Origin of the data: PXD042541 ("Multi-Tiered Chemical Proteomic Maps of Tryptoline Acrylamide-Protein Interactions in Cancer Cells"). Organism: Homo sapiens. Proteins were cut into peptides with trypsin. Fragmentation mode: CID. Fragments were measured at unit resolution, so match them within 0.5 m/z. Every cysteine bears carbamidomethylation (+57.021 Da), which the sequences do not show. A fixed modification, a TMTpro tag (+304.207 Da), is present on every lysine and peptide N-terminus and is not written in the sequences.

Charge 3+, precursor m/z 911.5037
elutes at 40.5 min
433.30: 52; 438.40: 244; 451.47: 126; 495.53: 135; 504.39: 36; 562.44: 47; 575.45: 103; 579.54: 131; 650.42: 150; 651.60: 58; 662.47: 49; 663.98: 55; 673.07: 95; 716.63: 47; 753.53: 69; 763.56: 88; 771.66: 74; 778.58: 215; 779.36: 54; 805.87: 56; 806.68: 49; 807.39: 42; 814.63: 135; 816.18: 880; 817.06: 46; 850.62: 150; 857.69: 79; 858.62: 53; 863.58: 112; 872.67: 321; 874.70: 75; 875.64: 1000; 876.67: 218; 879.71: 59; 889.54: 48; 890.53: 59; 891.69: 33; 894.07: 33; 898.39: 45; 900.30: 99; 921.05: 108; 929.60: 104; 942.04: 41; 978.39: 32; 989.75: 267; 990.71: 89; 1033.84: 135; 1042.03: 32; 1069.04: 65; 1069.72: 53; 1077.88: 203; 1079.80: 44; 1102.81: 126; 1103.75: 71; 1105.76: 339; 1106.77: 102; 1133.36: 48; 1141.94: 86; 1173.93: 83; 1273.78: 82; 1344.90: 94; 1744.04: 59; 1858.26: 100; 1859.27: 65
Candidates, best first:
#1 QAASTSGPTPAASQALNPQAQK, probability 0.99
Formula: C104[13C]14H196N30[15N]4O39
Precursor error: +5.2 ppm
Bonds covered: 17 of 21
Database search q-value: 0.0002
From protein: CREB-binding protein (CREBBP, Q92793)
Neutral mass: 2731.489 Da
Residues whose order the peaks leave open: Q1-A2, G7-T9, P10-A11
Fragment matches: 451.47 [y1] | 579.54 [y2] | 650.42 [y3] | 778.58 [y4] | 875.64 [y5] | 438.40 [y5^2] | 989.75 [y6] | 495.53 [y6^2] | 1102.81 [y7] | 1173.93 [y8] | 814.63 [y13^2] | 942.04 [y16^2] | 1079.80 [y19^2] | 504.39 [b2] | 575.45 [b3] | 662.47 [b4] | 763.56 [b5] | 850.62 [b6] | 1105.76 [b9] | 1273.78 [b11] | 1344.90 [b12] | 673.07 [b12^2] | 716.63 [b13^2] | 816.18 [b15^2] | 1744.04 [b16] | 872.67 [b16^2] | 929.60 [b17^2] | 978.39 [b18^2] | 1077.88 [b20^2] | 562.44 [y2-NH3] | 857.69 [y5-H2O] | 889.54 [b7-H2O] | 890.53 [b7-NH3] | 663.98 [b12-H2O^2] | 771.66 [b14-H2O^2] | 863.58 [b16-H2O^2] | 879.71 [a7] | 1141.94 [b21^2 or y21-H2O^2] | 876.67 [y5 iso1] | 891.69 [b7-NH3 iso1] | 990.71 [y6 iso1] | 1103.75 [y7 iso1] | 1106.77 [b9 iso1]